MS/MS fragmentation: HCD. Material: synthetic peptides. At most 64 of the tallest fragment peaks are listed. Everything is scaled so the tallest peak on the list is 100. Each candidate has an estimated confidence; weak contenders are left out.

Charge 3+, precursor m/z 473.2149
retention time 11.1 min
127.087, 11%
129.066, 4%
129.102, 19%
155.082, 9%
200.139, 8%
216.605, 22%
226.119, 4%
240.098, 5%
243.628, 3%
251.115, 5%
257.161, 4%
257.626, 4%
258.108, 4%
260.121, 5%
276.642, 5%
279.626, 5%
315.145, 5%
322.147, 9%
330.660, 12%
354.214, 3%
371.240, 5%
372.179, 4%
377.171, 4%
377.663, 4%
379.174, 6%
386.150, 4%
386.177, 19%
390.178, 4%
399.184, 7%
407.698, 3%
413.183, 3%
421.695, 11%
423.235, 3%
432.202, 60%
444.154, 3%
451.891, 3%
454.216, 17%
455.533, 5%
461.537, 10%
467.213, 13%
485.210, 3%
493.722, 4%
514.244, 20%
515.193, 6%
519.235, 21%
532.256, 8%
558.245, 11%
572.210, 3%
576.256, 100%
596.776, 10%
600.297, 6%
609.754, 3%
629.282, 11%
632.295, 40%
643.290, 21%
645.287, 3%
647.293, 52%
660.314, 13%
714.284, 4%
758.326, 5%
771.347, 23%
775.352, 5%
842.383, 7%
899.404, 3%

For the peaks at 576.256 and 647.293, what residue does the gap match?
Subtraction gives 71.037, which matches the residue mass of alanine (A) (71.037).

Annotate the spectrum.
432.20 → y3 +PC(+57.02)R
216.61 → y3²⁺
519.24 → y4 +S
260.12 → y4²⁺
576.26 → y5 +G
647.29 → y6 +A
775.35 → y7 +Q
609.75 → y11²⁺
200.14 → b2 +KA
257.16 → b3 +G
354.21 → b4 +P
514.24 → b5 +C(+57.02)
257.63 → b5²⁺
643.29 → b6 +E
322.15 → b6²⁺
771.35 → b7 +Q
386.18 → b7²⁺
842.38 → b8 +A
421.70 → b8²⁺
899.40 → b9 +G
493.72 → b10²⁺ +S
251.12 → y4-H2O²⁺
558.25 → y5-H2O
279.63 → y5-H2O²⁺
629.28 → y6-H2O
315.15 → y6-H2O²⁺
758.33 → y7-NH3
379.17 → y7-H2O²⁺
377.17 → b7-H2O²⁺
377.66 → b7-NH3²⁺
413.18 → b8-NH3²⁺
485.21 → b10-NH3²⁺
467.21 → precursor-H2O³⁺
127.09 → internal-GP-CO
129.07 → internal-AG
155.08 → internal-GP
226.12 → internal-AGP
240.10 → internal-EQ-H2O
258.11 → internal-EQ
386.15 → internal-AGPC(+57.02)
444.15 → internal-GPC(+57.02)E
515.19 → internal-PC(+57.02)EQ

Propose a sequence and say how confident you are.
KAGPC(+57.02)EQAGSPC(+57.02)R, 0.99

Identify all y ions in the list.
y3, y4, y5, y6, y7 and y11.